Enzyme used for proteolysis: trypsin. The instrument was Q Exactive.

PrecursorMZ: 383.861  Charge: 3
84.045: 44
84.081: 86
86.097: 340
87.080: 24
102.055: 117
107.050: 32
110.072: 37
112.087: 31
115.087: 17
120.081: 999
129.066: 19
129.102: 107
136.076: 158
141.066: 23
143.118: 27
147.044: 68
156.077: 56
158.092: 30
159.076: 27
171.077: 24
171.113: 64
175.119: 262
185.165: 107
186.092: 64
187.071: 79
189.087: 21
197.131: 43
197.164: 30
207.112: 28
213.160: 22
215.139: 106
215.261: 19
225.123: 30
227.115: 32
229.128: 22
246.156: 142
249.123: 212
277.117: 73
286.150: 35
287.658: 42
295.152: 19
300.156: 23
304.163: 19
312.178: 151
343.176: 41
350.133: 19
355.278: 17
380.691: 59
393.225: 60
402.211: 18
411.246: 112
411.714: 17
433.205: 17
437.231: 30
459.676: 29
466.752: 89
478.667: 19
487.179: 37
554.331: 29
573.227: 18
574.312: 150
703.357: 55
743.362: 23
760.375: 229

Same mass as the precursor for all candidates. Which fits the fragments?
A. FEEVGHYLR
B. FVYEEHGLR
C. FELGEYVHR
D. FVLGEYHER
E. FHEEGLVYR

FELGEYVHR, labeled C.

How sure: firm
Fragment ions: {"120.081": "F immonium", "86.097": "L/I immonium", "175.119": "y1", "760.375": "y6", "249.123": "a2", "136.076": "Y immonium", "312.178": "y2", "574.312": "y4", "102.055": "E immonium", "411.246": "y3", "187.071": "int(GE)", "277.117": "b2", "171.113": "int(LG)", "380.691": "y6(2+)", "703.357": "y5", "84.045": "E-H2O immonium", "287.658": "y4(2+)", "343.176": "y5-H2O(2+)", "110.072": "H immonium", "112.087": "R-NH3 immonium", "437.231": "y7(2+)", "158.092": "y1-NH3", "159.076": "int(GE-CO)", "143.118": "int(LG-CO)", "300.156": "int(ELG)", "295.152": "y2-NH3", "350.133": "int(GEY)"}